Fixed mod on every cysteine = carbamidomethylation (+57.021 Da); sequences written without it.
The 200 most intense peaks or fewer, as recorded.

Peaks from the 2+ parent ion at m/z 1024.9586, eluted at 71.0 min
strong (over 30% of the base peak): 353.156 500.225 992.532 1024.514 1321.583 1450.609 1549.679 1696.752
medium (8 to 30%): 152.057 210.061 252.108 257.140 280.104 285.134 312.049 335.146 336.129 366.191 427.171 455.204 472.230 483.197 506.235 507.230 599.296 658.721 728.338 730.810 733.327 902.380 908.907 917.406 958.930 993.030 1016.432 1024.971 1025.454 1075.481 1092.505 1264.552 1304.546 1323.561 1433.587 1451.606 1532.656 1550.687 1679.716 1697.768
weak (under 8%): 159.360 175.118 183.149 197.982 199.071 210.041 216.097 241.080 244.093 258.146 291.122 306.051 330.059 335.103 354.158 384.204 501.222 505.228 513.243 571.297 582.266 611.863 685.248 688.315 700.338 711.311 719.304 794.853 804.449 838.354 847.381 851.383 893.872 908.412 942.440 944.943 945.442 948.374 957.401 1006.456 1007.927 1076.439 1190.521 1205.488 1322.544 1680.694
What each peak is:
| m/z | ion |
|---|---|
| 199.071 | b2-NH3 |
| 216.097 | b2 |
| 244.093 | internal-DQ |
| 252.108 | internal-NH |
| 257.140 | internal-HF-CO |
| 258.146 | internal-HF-CO iso1 |
| 285.134 | internal-HF |
| 335.146 | b3-H2O |
| 336.129 | b3-NH3 |
| 353.156 | b3 |
| 354.158 | b3 iso1 |
| 384.204 | internal-HFV |
| 472.230 | a4 |
| 483.197 | b4-NH3 |
| 500.225 | b4 |
| 513.243 | internal-HFVE |
| 571.297 | a5 |
| 582.266 | b5-NH3 |
| 599.296 | b5 |
| 700.338 | a6 |
| 711.311 | b6-NH3 |
| 728.338 | b6 |
| 838.354 | b15²⁺ |
| 893.872 | b16-NH3²⁺ |
| 902.380 | b16²⁺ |
| 908.412 | y16-H2O²⁺ |
| 908.907 | y16-NH3²⁺ |
| 917.406 | y16²⁺ |
| 957.401 | b9 |
| 958.930 | b17²⁺ |
| 1016.432 | parent-NH3²⁺ |
| 1075.481 | y9-NH3 |
| 1092.505 | y9 |
| 1190.521 | y10-NH3 |
| 1264.552 | y11 |
| 1304.546 | y12-NH3 |
| 1321.583 | y12 |
| 1433.587 | y13-NH3 |
| 1450.609 | y13 |
| 1451.606 | y13 iso1 |
| 1532.656 | y14-NH3 |
| 1549.679 | y14 |
| 1550.687 | y14 iso1 |
| 1679.716 | y15-NH3 |
| 1696.752 | y15 |
| 1697.768 | y15 iso1 |
Call: TNHFVEGGDFGNREDQIN, 0.98
Elemental formula: C86H125N27O32
Calculated mass: 2047.8984 Da
Error: +2.1 ppm
Matched intensity: 65%
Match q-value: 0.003
Organism: Caenorhabditis elegans
Measured neutral mass: 2047.903 Da
Stretches of unproven order: T1-N2, G8-D9, F10-D15

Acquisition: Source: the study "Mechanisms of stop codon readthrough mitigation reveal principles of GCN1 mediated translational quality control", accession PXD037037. The study's record names Caenorhabditis elegans and Homo sapiens. Peptides were generated by digestion with trypsin. Measured on Q Exactive HF (HCD).